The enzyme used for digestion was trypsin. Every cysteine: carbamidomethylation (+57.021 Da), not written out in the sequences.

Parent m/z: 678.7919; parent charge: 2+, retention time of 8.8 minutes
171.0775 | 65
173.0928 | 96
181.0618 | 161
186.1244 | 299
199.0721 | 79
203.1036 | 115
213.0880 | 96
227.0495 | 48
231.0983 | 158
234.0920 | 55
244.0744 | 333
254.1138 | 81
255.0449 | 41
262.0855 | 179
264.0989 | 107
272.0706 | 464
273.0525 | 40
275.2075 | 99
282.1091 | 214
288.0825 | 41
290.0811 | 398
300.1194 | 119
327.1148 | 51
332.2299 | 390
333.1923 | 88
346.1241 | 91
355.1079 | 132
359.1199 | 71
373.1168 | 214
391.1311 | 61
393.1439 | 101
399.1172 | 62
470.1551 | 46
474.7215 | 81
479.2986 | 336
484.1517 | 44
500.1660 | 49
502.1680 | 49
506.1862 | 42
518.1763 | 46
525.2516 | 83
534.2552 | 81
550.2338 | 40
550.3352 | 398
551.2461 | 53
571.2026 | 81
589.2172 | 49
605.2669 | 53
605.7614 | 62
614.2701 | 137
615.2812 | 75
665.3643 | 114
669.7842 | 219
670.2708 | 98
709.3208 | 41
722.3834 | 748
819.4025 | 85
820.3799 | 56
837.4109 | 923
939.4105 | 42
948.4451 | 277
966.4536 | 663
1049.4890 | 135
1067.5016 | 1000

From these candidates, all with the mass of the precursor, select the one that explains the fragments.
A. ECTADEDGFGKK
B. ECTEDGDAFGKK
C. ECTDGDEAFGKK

(B)
Matched fragment ions of the b and y series: 9 for A, 13 for B and 10 for C.

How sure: very high
Peak annotations:
int GK	186.1244
int TE-CO	203.1036
int TE-H2O	213.0880
int TE	231.0983
a2	262.0855
b2-H2O	272.0706
y2	275.2075
int DGD	288.0825
b2	290.0811
y3	332.2299
int FGK	333.1923
int TED	346.1241
int DGDA	359.1199
b3-H2O	373.1168
b3	391.1311
y9-H2O 2+	474.7215
y4	479.2986
y10-H2O 2+	525.2516
y10 2+	534.2552
y5	550.3352
y11-H2O 2+	605.2669
y11-NH3 2+	605.7614
y11 2+	614.2701
y6	665.3643
p-H2O 2+	669.7842
y7	722.3834
y8-H2O	819.4025
y8-NH3	820.3799
y8	837.4109
y9-H2O	948.4451
y9	966.4536
y10-H2O	1049.4890
y10	1067.5016